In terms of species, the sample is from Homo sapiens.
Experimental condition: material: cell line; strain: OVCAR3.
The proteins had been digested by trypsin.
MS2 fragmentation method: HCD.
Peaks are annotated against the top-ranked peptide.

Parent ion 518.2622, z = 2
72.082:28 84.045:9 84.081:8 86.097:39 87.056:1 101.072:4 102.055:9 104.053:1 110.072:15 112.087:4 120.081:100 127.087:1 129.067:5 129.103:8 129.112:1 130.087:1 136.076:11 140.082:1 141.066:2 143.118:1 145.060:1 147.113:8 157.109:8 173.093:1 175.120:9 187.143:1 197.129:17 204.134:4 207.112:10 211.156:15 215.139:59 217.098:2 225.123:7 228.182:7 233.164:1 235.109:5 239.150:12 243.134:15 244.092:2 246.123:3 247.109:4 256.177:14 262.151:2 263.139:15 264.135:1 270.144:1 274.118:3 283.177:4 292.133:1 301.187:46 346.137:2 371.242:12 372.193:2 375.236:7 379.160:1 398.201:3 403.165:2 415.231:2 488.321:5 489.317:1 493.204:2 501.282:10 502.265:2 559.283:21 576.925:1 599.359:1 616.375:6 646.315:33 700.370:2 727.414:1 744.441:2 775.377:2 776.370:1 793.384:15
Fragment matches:
84.045	E-H2O immonium
84.081	K-NH3 immonium
86.097	L/I immonium
87.056	N immonium
102.055	a1
120.081	F immonium
129.103	y1-H2O
130.087	y1-NH3
145.060	int. SG
147.113	y1
204.134	y2
207.112	int. FS-CO
215.139	a2
217.098	int. FS-H2O
225.123	b2-H2O
235.109	int. FS
243.134	b2
283.177	y3-H2O
301.187	y3
346.137	int. SGSN
372.193	b3-H2O
379.160	int. FSGS
398.201	y4-NH3
415.231	y4
502.265	y5
559.283	y6
646.315	y7
775.377	y8-H2O
793.384	y8
Proposed peptide: ELFSGSNPGK
Chance of being right: 99%
Elemental formula: C45H70N12O16
Monoisotopic mass: 1034.5033 Da
Precursor error: +6.3 ppm
Share of listed intensity explained: 63%
Bond coverage: 8 of 9
Protein's organism: Homo sapiens
Neutral mass: 1034.510 Da
Residues whose order the peaks leave open: E1-L2